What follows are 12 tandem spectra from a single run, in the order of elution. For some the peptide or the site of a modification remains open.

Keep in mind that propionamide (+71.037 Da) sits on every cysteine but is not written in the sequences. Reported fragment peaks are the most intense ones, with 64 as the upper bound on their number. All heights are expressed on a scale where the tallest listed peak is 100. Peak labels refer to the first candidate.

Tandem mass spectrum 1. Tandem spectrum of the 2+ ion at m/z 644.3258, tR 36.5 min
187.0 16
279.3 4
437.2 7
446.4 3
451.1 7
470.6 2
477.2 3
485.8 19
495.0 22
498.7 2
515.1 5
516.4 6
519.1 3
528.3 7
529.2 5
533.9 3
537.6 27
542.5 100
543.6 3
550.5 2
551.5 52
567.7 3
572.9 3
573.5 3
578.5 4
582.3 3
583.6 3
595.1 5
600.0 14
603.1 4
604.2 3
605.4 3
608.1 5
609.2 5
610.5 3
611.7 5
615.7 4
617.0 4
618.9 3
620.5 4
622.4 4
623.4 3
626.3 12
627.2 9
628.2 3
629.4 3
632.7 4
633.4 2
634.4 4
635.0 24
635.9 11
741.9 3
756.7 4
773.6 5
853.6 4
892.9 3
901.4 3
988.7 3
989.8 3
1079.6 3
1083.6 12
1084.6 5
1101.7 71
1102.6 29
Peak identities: 187.0: y2, 515.1: y5, 1079.6: y10, 437.2: b4, 901.4: b8, 495.0: b9++, 1101.7: b10, 551.5: b10++, 600.0: b11++, 626.3: y6-NH3, 485.8: b9-H2O++, 1083.6: b10-H2O, 542.5: b10-H2O++, 635.0: parent-H2O++, 1102.6: b10 13C
Peptide: HALDAHQQSIPA
Match confidence: secure
Explained intensity: 64%

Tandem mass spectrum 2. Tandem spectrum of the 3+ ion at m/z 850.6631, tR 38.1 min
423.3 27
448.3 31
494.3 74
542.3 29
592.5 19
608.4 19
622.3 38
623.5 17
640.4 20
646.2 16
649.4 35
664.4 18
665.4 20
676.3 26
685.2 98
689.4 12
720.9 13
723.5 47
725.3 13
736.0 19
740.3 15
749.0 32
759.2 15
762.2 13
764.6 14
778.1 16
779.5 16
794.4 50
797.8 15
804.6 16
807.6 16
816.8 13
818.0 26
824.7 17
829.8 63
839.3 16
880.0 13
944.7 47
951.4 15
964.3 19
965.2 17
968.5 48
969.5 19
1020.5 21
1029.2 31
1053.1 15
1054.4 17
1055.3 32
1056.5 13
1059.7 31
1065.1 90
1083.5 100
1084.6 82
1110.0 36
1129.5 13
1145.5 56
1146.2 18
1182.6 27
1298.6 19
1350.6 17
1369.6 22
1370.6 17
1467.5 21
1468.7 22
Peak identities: 423.3: y3, 494.3: y4, 622.3: y5, 723.5: y6, 794.4: y7, 968.5: y8, 1083.5: y9, 542.3: y9++, 1182.6: y10, 749.0: y13++, 1059.7: y18++, 1054.4: b9, 649.4: b11++, 1467.5: b13, 1029.2: b18++, 640.4: b11-H2O++, 725.3: b13-H2O++, 685.2: y12++ or b12++, 623.5: y5 13C, 969.5: y8 13C, 1084.6: y9 13C, 1468.7: b13 13C
Peptide: NADMSEDM[Dioxidation]QQDAVDCATQAM[Oxidation]EK
Match confidence: outside chance
Other possibilities: NADM[Dioxidation]SEDMQQDAVDCATQAM[Oxidation]EK (outside chance)
The fragments leave the site open.

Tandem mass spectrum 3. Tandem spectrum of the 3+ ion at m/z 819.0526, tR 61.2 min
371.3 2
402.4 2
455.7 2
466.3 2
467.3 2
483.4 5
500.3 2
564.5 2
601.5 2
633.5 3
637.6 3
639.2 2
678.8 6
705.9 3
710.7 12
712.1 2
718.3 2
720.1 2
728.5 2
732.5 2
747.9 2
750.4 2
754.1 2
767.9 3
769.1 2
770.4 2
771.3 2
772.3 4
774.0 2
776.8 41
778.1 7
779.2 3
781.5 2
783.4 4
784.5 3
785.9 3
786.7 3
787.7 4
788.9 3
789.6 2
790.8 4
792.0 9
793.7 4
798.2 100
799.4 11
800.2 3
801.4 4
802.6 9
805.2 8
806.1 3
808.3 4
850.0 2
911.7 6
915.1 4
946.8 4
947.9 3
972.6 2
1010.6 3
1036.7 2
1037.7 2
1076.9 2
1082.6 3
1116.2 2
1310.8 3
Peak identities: no ion series assigned
Peptide: unknown

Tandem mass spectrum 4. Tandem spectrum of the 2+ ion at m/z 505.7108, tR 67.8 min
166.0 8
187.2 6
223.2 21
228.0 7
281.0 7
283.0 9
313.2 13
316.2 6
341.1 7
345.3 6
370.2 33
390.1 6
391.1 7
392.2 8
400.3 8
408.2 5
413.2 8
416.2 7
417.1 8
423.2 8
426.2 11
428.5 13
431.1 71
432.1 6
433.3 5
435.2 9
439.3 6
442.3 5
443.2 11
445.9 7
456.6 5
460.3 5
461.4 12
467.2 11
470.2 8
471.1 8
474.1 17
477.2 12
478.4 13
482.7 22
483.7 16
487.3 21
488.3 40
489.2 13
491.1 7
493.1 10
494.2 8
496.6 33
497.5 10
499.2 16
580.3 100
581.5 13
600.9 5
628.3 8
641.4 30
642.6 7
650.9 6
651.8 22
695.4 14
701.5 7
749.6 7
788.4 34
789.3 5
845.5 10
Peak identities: 223.2: y2, 370.2: y3, 580.3: y5, 695.4: y6, 187.2: b2, 316.2: b3, 431.1: b4, 641.4: b6, 788.4: b7, 845.5: b8, 413.2: b4-H2O, 496.6: parent-H2O++, 432.1: b4 13C, 581.5: y5 13C, 642.6: b6 13C, 789.3: b7 13C
Peptide: ADEDPIM[Oxidation]GF
Match confidence: secure
Explained intensity: 45%

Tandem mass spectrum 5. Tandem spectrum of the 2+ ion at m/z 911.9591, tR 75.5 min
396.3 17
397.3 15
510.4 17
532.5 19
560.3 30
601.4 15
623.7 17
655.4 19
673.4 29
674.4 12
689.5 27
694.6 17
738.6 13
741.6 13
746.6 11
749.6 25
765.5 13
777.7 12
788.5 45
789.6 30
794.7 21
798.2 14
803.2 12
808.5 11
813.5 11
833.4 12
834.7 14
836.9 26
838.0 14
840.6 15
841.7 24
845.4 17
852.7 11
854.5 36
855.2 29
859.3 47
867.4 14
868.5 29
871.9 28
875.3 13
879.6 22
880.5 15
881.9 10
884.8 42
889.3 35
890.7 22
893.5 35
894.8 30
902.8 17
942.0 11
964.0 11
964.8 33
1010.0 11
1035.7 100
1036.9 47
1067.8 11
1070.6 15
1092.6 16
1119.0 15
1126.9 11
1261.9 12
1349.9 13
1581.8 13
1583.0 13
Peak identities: 788.5: y7, 859.3: y8, 1581.8: y14, 601.4: b5, 964.8: b8, 1035.7: b9, 1261.9: b11, 854.5: b15++, 673.4: y6-H2O, 833.4: b7-H2O, 834.7: b7-NH3, 674.4: y6-H2O 13C, 789.6: y7 13C
Peptide: LKPYVSYLAPESEETP
Match confidence: secure
Explained intensity: 29%

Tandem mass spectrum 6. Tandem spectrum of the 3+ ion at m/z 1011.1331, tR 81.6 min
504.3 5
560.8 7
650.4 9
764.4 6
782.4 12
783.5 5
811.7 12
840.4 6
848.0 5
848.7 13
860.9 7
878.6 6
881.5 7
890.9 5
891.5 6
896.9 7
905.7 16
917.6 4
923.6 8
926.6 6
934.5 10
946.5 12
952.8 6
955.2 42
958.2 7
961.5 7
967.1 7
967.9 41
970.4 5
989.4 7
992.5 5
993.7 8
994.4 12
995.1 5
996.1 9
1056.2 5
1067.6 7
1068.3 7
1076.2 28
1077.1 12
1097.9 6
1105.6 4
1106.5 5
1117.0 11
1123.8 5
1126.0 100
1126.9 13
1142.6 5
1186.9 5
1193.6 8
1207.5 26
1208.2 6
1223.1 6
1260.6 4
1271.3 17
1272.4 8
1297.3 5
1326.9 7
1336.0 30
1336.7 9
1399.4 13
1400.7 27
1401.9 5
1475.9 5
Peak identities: 782.4: y7, 881.5: y8, 955.2: b17++, 1076.2: b19++, 1126.0: b20++, 1207.5: b21++, 1271.3: b22++, 1336.0: b23++, 1399.4: b24++, 992.5: y9-H2O, 1105.6: y10-H2O, 1106.5: y10-NH3, 989.4: b9-NH3, 905.7: b16++ or y24-H2O+++, 1117.0: b20-H2O++ or b20-NH3++
Peptide: IADNHTPKELGMEEEDVIEVYQEQTGG
Match confidence: probable
Explained intensity: 45%

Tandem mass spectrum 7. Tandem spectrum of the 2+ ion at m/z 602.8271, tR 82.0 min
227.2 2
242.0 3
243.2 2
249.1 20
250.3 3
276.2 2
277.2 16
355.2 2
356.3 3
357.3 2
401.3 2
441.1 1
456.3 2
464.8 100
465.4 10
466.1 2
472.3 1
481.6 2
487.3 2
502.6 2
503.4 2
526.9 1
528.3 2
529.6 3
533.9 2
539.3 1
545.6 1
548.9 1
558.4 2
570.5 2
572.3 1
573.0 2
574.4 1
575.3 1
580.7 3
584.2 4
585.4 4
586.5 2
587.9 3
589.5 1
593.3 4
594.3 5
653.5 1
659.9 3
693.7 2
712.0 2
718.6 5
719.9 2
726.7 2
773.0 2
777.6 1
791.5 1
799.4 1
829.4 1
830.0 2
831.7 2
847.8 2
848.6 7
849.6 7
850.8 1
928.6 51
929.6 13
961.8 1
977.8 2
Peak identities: 276.2: y2, 718.6: y6, 928.6: y8, 464.8: y8++, 277.2: b2, 356.3: b3-H2O, 249.1: a2
Peptide: YIPLLDVDEK
Match confidence: uncertain

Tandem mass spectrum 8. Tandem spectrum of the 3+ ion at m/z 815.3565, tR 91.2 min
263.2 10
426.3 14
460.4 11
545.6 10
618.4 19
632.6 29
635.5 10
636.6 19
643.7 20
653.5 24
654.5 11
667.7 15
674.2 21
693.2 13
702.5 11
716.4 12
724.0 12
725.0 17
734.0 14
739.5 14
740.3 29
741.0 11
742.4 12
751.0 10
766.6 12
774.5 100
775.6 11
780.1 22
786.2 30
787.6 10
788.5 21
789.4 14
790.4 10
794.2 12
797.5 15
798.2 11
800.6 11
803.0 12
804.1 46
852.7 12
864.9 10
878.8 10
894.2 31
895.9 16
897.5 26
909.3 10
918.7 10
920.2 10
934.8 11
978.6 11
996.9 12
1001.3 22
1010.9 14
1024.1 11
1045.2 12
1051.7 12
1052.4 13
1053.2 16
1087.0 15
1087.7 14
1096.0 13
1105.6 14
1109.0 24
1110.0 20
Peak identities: 897.5: y8, 263.2: b2, 653.5: b5, 632.6: b10++, 725.0: b12++, 774.5: b13++, 803.0: b14++
Peptide: VYINYYDM[Oxidation]NAANVGWNN[Deamidated]STFA
Match confidence: uncertain
Other possibilities: VYINYYDM[Oxidation]NAANVGWN[Deamidated]NSTFA (uncertain)
The fragments leave the site open.

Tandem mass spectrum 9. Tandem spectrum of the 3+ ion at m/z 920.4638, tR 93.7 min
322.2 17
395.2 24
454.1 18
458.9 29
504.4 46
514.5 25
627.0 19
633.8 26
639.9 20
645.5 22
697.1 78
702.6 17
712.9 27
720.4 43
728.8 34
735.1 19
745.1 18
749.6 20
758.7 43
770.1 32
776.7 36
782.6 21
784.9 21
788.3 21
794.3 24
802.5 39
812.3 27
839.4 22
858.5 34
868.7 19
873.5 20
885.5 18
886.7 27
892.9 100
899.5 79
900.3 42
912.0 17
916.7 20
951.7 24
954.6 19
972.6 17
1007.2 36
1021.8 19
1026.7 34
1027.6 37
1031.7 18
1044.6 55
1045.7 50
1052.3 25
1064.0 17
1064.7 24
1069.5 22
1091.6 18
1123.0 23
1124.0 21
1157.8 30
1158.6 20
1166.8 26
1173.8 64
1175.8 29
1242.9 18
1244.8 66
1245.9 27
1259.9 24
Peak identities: 504.4: y4, 720.4: y6, 916.7: y8, 458.9: y8++, 1044.6: y9, 1173.8: y10, 1244.8: y11, 885.5: y16++, 645.5: b11++, 758.7: b13++, 794.3: b14++, 858.5: b15++, 1242.9: b22++, 972.6: b8-H2O, 749.6: b13-H2O++, 1245.9: y11 13C
Peptide: QKEVNEN[Deamidated]FAIDLIAEQPVSEVETR
Match confidence: uncertain
Other possibilities: QKEVN[Deamidated]ENFAIDLIAEQPVSEVETR (outside chance); Q[Deamidated]KEVNENFAIDLIAEQPVSEVETR (outside chance)
The fragments leave the site open.

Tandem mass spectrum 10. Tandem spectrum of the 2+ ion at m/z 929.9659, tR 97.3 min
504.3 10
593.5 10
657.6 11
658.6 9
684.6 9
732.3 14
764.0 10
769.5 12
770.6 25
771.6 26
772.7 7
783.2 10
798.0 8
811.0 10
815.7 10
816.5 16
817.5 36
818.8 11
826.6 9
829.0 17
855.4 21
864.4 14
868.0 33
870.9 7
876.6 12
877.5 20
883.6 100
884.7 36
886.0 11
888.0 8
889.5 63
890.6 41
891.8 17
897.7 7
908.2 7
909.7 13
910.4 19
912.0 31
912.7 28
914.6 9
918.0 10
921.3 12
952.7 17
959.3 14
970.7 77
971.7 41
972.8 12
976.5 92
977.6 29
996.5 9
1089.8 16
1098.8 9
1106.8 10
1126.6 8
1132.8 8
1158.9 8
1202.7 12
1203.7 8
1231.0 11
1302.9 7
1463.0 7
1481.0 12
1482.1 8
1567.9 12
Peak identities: 889.5: y8, 976.5: y9, 1202.7: y11, 770.6: b7, 883.6: b8, 970.7: b9, 1481.0: b13, 1567.9: b14, 952.7: b9-H2O, 1463.0: b13-H2O, 921.3: parent-H2O++, 884.7: b8 13C, 890.6: y8 13C, 971.7: b9 13C, 977.6: y9 13C, 1203.7: y11 13C, 1482.1: b13 13C
Peptide: HYTIAALLSPYSYSTTA
Match confidence: probable
Explained intensity: 49%

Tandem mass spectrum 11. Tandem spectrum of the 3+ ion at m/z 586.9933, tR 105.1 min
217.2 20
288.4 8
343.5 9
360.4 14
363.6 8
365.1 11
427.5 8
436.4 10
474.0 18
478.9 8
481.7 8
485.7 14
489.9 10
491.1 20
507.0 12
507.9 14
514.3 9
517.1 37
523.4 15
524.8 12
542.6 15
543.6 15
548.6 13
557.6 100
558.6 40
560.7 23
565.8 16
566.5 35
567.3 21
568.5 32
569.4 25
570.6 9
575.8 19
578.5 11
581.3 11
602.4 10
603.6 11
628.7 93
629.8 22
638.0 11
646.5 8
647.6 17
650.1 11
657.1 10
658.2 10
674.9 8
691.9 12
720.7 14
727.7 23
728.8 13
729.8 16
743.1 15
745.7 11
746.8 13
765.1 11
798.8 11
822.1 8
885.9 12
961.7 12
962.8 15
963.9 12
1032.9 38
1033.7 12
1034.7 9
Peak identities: 557.6: y5, 628.7: y6, 727.7: y7, 798.8: y8, 638.0: y12++, 485.7: b5, 745.7: b7, 961.7: b9, 481.7: b9++, 1032.9: b10, 517.1: b10++, 566.5: b11++, 507.9: y10++ or b10-H2O++, 558.6: y5 13C, 629.8: y6 13C, 728.8: y7 13C
Peptide: LTAAQLFSEAVAPAIEK
Match confidence: favoured

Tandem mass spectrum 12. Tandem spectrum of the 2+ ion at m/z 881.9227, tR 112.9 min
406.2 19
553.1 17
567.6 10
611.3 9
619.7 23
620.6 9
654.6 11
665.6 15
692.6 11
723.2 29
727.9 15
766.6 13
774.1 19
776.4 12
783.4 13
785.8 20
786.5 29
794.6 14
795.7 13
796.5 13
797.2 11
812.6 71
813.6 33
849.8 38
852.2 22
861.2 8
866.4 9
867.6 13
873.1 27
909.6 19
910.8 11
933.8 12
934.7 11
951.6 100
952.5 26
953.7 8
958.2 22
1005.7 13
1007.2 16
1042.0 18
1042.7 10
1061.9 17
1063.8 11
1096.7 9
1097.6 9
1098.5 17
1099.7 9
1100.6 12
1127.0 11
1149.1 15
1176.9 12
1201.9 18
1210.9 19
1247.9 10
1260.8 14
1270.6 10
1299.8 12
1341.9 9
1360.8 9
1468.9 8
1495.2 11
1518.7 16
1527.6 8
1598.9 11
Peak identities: 553.1: y4, 797.2: y6, 951.6: y8, 1098.5: y9, 665.6: b7, 812.6: b8, 909.6: b9, 1063.8: b11, 1210.9: b12, 1468.9: b14, 406.2: y3-H2O, 794.6: b8-H2O, 873.1: parent-H2O++, 813.6: b8 13C, 910.8: b9 13C, 952.5: y8 13C, 1099.7: y9 13C
Peptide: LPGLLGNFPGPFEEEM[Oxidation]
Match confidence: secure
Explained intensity: 39%

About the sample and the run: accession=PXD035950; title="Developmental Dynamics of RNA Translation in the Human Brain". Species sampled: Homo sapiens. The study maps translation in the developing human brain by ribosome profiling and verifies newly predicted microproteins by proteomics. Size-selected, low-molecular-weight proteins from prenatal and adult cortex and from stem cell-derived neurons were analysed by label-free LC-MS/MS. Experimental condition: material: neurons. Proteolytic enzyme: trypsin. Tandem mass spectra were obtained on LTQ Orbitrap Velos by means of CID fragmentation. Expect fragment mass errors of up to 0.5 m/z.